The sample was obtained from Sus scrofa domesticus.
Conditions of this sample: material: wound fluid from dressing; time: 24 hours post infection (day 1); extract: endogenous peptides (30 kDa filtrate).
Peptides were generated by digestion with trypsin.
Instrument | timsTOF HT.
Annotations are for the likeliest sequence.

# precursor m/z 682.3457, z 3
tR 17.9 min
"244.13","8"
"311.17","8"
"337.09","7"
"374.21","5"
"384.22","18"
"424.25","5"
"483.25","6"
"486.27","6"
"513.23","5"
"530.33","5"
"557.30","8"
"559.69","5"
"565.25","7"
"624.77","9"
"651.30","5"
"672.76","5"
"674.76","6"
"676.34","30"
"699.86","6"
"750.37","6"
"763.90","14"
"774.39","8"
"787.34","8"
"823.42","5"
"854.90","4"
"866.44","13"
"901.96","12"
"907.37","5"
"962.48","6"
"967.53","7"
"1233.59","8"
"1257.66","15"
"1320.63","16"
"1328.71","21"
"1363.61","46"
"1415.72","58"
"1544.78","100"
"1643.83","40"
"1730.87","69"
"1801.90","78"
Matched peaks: 530.33: y5; 557.30: y10^2; 1257.66: y12; 1328.71: y13; 1415.72: y14; 1544.78: y15; 1643.83: y16; 1730.87: y17; 244.13: b3; 1801.90: b19; 967.53: y9-17; 699.86: y14-17^2; 483.25: b6-18; 676.34: precursor-18^3
Candidate: SGVASVESASGEAFHVGKTPK [confident]
Error: -3.5 ppm; Cleavages seen: 10 of 20; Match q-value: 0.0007; Cleavage: one end was not made by the enzyme; Order not fixed by the main ion series: S1-V3, S10-G11, E12-V16, G17-T19, P20-K21